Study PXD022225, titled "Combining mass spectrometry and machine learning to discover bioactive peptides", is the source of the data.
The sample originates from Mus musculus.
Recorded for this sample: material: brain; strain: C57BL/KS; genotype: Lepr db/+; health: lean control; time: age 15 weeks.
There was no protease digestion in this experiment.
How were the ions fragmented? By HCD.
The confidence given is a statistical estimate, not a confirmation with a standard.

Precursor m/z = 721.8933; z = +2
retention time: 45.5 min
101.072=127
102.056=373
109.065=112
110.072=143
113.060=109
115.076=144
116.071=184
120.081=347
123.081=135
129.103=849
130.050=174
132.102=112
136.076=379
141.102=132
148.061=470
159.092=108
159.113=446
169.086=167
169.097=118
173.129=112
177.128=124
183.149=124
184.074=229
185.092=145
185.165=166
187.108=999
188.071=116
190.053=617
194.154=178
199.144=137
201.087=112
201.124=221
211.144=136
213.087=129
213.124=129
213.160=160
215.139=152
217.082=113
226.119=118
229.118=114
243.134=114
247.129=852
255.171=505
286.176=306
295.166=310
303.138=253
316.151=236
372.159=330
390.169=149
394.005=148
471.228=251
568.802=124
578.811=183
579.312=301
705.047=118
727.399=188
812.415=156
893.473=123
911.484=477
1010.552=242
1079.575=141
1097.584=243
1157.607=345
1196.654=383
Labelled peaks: {"148.061": "y1 +E", "247.129": "y2 +V", "1157.607": "y11", "579.312": "y11++", "187.108": "b2 +SV", "286.176": "b3 +V", "1097.584": "b11", "1196.654": "b12 +V", "130.050": "y1-H2O", "229.118": "y2-H2O", "169.097": "b2-H2O", "1079.575": "b11-H2O", "159.113": "a2", "316.151": "int(DTV)", "102.056": "imm(E)"}
Peptide matches:
#1 SVVPSPKVSDTVVE	strong
Mods: none
Chemical formula: C63H107N15O23
Explained intensity: 36%
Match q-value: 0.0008
Measured neutral mass: 1441.772 Da
Order taken from the database: S1-V2, P4-T11